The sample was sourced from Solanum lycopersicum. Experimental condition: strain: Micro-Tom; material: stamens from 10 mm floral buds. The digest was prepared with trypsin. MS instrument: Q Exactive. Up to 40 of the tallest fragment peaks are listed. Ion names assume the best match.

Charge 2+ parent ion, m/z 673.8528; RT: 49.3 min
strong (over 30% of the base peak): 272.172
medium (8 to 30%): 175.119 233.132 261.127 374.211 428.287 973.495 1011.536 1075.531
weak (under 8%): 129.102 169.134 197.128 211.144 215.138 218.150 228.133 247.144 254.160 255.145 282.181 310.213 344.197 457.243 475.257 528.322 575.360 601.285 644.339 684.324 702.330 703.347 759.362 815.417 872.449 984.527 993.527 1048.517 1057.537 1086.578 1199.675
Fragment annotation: 175.119 [y1]; 197.128 [b2-CH4SO]; 215.138 [internal-LT]; 233.132 [a2]; 254.160 [y2-H2O]; 255.145 [y2-NH3]; 261.127 [b2]; 272.172 [y2]; 310.213 [b3-CH4SO]; 374.211 [b3]; 457.243 [b4-H2O]; 475.257 [b4]; 644.339 [y5]; 759.362 [y6]; 872.449 [y7]; 973.495 [y8]; 1011.536 [b9-CH4SO]; 1075.531 [b9]; 1086.578 [y9]
Likeliest peptide: M[Oxidation]LLTLDEKDPR
Conf.: 99%
Modified residues: oxidation on M1
Chemical formula: C57H99N15O20S
Precursor error: -0.1 ppm
Matched intensity: 78%
Cleavages seen: 7 of 10
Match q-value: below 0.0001
Protein match: Uncharacterized protein (LOC101257063, K4ATQ2)
Location: 60-70
Taxon: Solanum lycopersicum
Neutral mass: 1345.691 Da